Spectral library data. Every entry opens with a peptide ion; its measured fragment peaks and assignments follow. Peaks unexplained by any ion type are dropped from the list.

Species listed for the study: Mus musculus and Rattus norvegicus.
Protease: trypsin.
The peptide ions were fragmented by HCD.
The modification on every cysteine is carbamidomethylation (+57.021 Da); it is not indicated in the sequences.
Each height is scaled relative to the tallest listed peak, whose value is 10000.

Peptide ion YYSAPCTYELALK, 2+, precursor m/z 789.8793
129.1019: 854 = y1-H2O+
130.0861: 555 = y1-NH3+
136.0754: 10000 = Imm-Y
147.1125: 819 = y1+
159.0760: 385 = internal-SA
233.0927: 325 = internal-YS-H2O
251.1020: 375 = internal-YS
258.0897: 835 = internal-PC
260.1961: 467 = y2+
299.1381: 7676 = a2+
304.1289: 801 = internal-YSA-H2O
322.1394: 360 = internal-YSA
327.1322: 3074 = b2+
359.1389: 499 = internal-PCT
396.1539: 3167 = b3-H2O+
414.1650: 1553 = b3+
444.3154: 864 = y4+
467.1906: 437 = b4-H2O+
522.1980: 392 = internal-PCTY
538.7703: 333 = y9-H2O++
547.7782: 3188 = y9++
555.3547: 454 = y5-H2O+
573.3597: 592 = y5+
651.2412: 1022 = internal-PCTYE
764.3248: 734 = internal-PCTYEL
837.4608: 602 = y7+
997.4965: 806 = y8+
1094.5537: 4868 = y9+
1165.5824: 683 = y10+
1166.6005: 389 = y10+ iso1
1252.6251: 2094 = y11+
1253.6128: 1055 = y11+ iso1
Chance of being right: 99%

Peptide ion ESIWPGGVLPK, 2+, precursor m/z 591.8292
102.0549: 1285 = a1+
129.1020: 4514 = y1-H2O+
130.0865: 1224 = y1-NH3+
147.1125: 2729 = y1+
159.0912: 7993 = Imm-W
199.0708: 1881 = b2-H2O+
217.0805: 1534 = b2+
244.1651: 2400 = y2+
311.1703: 2202 = internal-PGGV
312.1530: 2484 = b3-H2O+
330.1658: 1038 = b3+
334.2102: 1606 = y7++
357.2501: 1058 = y3+
424.2552: 3110 = internal-PGGVL
498.2350: 1063 = b4-H2O+
570.3621: 729 = y6+
667.4108: 10000 = y7+
853.4949: 2268 = y8+
Chance of being right: 99%